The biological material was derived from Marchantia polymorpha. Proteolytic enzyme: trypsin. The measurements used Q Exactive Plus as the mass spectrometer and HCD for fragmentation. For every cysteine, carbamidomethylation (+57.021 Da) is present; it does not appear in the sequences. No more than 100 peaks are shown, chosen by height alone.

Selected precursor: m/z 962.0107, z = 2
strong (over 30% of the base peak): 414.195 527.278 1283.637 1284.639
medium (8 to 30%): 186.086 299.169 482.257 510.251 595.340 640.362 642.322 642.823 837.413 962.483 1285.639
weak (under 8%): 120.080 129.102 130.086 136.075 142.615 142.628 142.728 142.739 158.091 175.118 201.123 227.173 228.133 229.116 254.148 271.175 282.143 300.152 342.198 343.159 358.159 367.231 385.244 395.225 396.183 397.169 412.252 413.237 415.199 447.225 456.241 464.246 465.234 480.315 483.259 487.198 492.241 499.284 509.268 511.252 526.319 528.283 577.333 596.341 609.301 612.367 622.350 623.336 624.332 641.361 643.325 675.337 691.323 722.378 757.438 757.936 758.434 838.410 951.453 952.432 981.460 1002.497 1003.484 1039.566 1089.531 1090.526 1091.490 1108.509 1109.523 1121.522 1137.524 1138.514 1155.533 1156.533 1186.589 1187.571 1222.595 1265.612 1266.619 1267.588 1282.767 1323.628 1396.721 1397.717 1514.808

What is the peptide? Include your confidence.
{"NALDLLPPSPMVLDNWK": 0.99}

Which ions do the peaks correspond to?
{"675.337": "y5", "1002.497": "y8", "1089.531": "y9", "1186.589": "y10", "1283.637": "y11", "642.322": "y11++", "1396.721": "y12", "186.086": "b2", "299.169": "b3", "414.195": "b4", "527.278": "b5", "640.362": "b6", "129.102": "y1-H2O", "130.086": "y1-NH3", "1266.619": "y11-NH3", "282.143": "b3-NH3", "396.183": "b4-H2O", "397.169": "b4-NH3", "509.268": "b5-H2O", "510.251": "b5-NH3", "622.350": "b6-H2O", "623.336": "b6-NH3", "158.091": "a2", "271.175": "a3", "499.284": "a5", "612.367": "a6", "201.123": "internal LD-CO", "227.173": "internal LL", "229.116": "internal LD", "300.152": "internal ALD", "342.198": "internal LDL", "343.159": "internal LDN", "395.225": "internal LPPS", "413.237": "internal ALDL", "415.199": "internal SPMV", "609.301": "internal PPSPMV", "511.252": "b5-NH3 iso1", "528.283": "b5 iso1", "641.361": "b6 iso1", "642.823": "y11++ iso1", "643.325": "y11++ iso2", "1090.526": "y9 iso1", "1284.639": "y11 iso1", "1285.639": "y11 iso2", "1397.717": "y12 iso1"}

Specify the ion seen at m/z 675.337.
For m/z 675.337, the assignment is y5: the last 5 residues (LDNWK), charge 1+.

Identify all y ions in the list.
y5, y8, y9, y10, y11 and y12.

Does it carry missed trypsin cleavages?
None.